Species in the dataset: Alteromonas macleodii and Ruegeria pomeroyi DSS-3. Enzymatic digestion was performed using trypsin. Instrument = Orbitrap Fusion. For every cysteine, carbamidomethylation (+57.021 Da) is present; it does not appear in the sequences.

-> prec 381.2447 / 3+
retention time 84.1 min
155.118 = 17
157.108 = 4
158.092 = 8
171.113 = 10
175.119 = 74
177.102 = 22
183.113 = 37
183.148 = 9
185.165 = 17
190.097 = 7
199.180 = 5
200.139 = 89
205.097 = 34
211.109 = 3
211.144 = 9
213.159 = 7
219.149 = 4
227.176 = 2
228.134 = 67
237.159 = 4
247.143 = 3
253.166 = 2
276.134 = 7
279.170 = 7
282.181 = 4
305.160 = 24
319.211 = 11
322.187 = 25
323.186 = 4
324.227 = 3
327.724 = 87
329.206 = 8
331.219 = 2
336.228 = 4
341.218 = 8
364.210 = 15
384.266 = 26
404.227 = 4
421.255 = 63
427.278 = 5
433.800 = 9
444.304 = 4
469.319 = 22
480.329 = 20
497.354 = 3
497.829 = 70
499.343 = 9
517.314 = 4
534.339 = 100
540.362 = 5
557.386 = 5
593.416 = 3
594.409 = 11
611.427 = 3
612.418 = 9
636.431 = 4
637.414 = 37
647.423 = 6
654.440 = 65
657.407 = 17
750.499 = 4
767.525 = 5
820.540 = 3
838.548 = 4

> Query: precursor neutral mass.
Using (m/z − 1.00728) × 3, the mass is 1140.712 Da.

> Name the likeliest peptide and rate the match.
FGAVIPLIRR (99%)

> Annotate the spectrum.
y1+: 175.119
y2+: 331.219
y3+: 444.304
y4+: 557.386
y5+: 654.440
y5++: 327.724
y6+: 767.525
y6++: 384.266
y7++: 433.800
y8++: 469.319
y9++: 497.829
b2+: 205.097
b3+: 276.134
y1-H2O+: 157.108
y1-NH3+: 158.092
y3-NH3+: 427.278
y4-NH3+: 540.362
y5-NH3+: 637.414
y5-NH3++: 319.211
y6-NH3+: 750.499
a2+: 177.102
int. AV: 171.113
int. IP-CO: 183.148
int. VI-CO: 185.165
int. LI-CO: 199.180
int. IP: 211.144
int. VI: 213.159
int. LI: 227.176
int. GAV: 228.134
int. IPL: 324.227
int. GAVI: 341.218
int. PLIR: 480.329

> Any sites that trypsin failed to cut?
Cleavage did not occur after R9; the total is 1.